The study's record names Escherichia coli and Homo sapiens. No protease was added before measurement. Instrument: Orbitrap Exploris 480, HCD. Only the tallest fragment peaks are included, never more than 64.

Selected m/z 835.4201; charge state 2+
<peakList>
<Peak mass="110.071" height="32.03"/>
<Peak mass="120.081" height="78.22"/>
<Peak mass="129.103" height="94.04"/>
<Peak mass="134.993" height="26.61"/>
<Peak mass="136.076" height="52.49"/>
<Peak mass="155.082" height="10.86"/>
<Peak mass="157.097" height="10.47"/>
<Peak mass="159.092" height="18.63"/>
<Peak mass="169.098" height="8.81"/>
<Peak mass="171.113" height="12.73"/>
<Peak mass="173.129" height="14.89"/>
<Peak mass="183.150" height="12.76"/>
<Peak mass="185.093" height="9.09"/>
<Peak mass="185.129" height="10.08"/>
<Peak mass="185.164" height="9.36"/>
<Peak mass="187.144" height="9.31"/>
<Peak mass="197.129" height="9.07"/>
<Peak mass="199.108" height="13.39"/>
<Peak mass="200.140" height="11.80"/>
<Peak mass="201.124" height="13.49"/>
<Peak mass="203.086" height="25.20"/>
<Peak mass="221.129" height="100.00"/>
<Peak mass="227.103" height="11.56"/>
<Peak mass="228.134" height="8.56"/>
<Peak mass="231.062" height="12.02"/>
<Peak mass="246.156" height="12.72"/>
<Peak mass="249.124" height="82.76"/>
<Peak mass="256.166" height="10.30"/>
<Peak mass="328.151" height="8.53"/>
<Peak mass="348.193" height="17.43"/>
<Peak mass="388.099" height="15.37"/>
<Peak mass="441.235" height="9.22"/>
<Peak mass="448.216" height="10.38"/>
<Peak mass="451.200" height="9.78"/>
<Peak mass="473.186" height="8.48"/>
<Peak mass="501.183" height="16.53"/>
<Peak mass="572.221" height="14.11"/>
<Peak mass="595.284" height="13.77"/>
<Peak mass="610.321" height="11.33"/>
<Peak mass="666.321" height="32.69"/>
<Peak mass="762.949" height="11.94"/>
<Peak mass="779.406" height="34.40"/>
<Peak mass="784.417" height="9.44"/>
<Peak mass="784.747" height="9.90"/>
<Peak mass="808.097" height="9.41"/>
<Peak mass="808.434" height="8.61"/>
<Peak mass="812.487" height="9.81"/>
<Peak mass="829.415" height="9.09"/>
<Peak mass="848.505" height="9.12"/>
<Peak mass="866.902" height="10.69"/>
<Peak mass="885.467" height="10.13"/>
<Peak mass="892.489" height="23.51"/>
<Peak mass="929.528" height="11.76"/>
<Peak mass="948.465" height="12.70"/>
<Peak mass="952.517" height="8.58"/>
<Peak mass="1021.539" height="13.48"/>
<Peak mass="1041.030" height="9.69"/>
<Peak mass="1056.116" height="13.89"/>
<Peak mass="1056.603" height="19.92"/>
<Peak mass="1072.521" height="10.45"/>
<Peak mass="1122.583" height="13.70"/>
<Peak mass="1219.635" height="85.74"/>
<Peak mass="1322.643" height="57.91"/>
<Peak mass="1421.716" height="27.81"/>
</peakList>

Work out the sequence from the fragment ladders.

The precursor's neutral mass is 1668.826 Da, given m/z 835.4201 and charge 2+.

y ladder, read from the C-terminal end, beginning with water plus a proton (19.018):
y2 246.156: +227.138 = maybe A + R, or L/I + N, or Q + V; order not shown
y4 448.216: +202.060 = maybe A + M, or C + V, or D + S; order not shown
y5 595.284: +147.068 = F
y6 666.321: +71.037 = A
y7 779.406: +113.085 = L/I
y8 892.489: +113.083 = L/I
y9 1021.539: +129.050 = E
y10 1122.583: +101.044 = T
y11 1219.635: +97.052 = P
y12 1322.643: +103.008 = C
y13 1421.716: +99.073 = V
Final y -> MH+: 248.12 = maybe F + T; order not shown

Reading the b ions from the N-terminus, with a proton (1.007) as the start:
b2 249.124: +248.117 = maybe F + T; order not shown
b3 348.193: +99.069 = V
b4 451.200: +103.007 = C

Putting the steps together: [248.117 Da]VCPTELLAF[202.060 Da][227.138 Da]. This is not a full sequence. Leu and Ile weigh the same, so both are written L.

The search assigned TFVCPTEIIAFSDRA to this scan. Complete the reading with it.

248.117: TF, 248.116 by calculation
202.060: SD, 202.059 by calculation
227.138: RA, 227.138 by calculation
The whole peptide comes to 1668.818 Da, against 1668.826 measured.

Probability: 99%
Peaks accounted for: 221.129 is a2, 1219.635 is y11, 249.124 is b2, 120.081 is imm(F), 1322.643 is y12, 779.406 is y7, 666.321 is y6, 1421.716 is y13, 203.086 is int VC, 892.489 is y8, 348.193 is b3, 595.284 is y5, 1122.583 is y10, 1021.539 is y9, 199.108 is int PT, 171.113 is int PT-CO, 246.156 is y2, 610.321 is y11++, 448.216 is y4, 185.129 is int IA, 451.200 is b4, 441.235 is int PTEI, 328.151 is int PTE